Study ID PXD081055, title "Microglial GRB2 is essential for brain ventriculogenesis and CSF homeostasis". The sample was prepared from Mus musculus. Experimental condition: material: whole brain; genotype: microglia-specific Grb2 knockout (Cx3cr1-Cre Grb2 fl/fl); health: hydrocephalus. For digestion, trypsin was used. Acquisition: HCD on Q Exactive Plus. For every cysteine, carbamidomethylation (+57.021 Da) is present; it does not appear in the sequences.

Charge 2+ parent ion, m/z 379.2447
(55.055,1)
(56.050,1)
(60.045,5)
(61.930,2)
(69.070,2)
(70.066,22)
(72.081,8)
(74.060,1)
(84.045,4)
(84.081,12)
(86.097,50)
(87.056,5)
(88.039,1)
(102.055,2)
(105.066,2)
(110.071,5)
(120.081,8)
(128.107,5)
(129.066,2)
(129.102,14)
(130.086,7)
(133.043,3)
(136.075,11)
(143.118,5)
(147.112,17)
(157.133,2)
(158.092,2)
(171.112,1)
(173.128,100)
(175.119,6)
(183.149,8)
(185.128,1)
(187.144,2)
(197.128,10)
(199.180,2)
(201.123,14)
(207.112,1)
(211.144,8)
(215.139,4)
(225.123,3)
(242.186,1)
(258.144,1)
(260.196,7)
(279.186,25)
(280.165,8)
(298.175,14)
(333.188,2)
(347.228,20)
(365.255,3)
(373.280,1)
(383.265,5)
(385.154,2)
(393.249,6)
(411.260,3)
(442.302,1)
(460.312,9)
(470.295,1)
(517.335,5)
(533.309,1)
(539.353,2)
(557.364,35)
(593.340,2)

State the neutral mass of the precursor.
756.475 Da. Working: subtract the proton mass 1.00728 from the m/z, then multiply by 2.

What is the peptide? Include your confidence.
1) SIPLSIK | 0.98

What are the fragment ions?
60.045 (a1); 70.066 (immonium P); 84.081 (immonium K-NH3); 86.097 (immonium L/I); 129.102 (y1-H2O); 130.086 (y1-NH3); 147.112 (y1); 173.128 (a2); 183.149 (internal IP-CO); 201.123 (b2); 211.144 (internal IP); 242.186 (y2-H2O); 260.196 (y2); 279.186 (y5^2); 280.165 (b3-H2O); 298.175 (b3); 347.228 (y3); 383.265 (a4); 393.249 (b4-H2O); 411.260 (b4); 442.302 (y4-H2O); 460.312 (y4); 539.353 (y5-H2O); 557.364 (y5)

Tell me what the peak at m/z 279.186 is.
Identity of m/z 279.186: y5^2 - the last 5 residues (PLSIK), charge 2+.

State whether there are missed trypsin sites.
No.

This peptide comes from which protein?
(E3-independent) E2 ubiquitin-conjugating enzyme UBE2O (Ube2o, Q6ZPJ3), residues 510 to 516.

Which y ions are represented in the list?
y1, y2, y3, y4 and y5.